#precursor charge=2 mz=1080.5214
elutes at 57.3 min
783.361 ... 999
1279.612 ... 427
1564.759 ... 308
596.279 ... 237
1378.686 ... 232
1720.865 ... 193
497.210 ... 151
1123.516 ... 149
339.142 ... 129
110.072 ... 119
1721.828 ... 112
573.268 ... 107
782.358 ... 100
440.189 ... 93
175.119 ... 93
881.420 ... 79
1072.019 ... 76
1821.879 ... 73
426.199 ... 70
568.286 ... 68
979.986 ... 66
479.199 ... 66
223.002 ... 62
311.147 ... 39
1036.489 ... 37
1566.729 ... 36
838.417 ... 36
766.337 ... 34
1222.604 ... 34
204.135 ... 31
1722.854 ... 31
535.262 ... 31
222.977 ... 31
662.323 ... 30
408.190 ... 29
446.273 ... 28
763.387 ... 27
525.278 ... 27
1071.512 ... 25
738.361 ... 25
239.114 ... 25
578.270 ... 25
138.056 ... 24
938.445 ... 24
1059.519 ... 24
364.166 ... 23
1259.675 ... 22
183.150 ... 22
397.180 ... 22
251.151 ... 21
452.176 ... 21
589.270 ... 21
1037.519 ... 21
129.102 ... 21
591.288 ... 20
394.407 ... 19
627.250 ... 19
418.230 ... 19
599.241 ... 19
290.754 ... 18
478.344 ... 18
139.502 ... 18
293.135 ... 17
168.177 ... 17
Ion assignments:
y1 +R: 175.119
y4 +ALS: 446.273
y7 +TSE: 763.387
y10 +GSE: 1036.489
y11 +S: 1123.516
y12 +V: 1222.604
y13 +G: 1279.612
y14 +V: 1378.686
y15 +W: 1564.759
y17 +GV: 1720.865
y18 +T: 1821.879
y19++ +H: 979.986
b3 +[Carbamyl]-GTH: 339.142
b4 +T: 440.189
b5 +G: 497.210
b6 +V: 596.279
b7 +W: 782.358
b8 +V: 881.420
b9 +G: 938.445
b10 +V: 1037.519
b12++ +SG: 591.288
b5-H2O: 479.199
b6-H2O: 578.270
a3: 311.147
a6: 568.286
precursor-H2O++: 1071.512
precursor-NH3++: 1072.019
internal-TH: 239.114
internal-THTG: 397.180
H immonium: 110.072
Top candidate: [Carbamyl]-GTHTGVWVGVSGSETSEALSR
Certainty: high
Modifications: carbamylation on the N-terminus
Elemental formula: C90H142N28O34
Error: +1.8 ppm
Explained intensity: 59%

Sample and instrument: The sample was taken from Homo sapiens. Recorded for this sample: material: liver tissue; method: LC-MS/MS, Q Exactive HF. Digest: trypsin. Fragmented by HCD.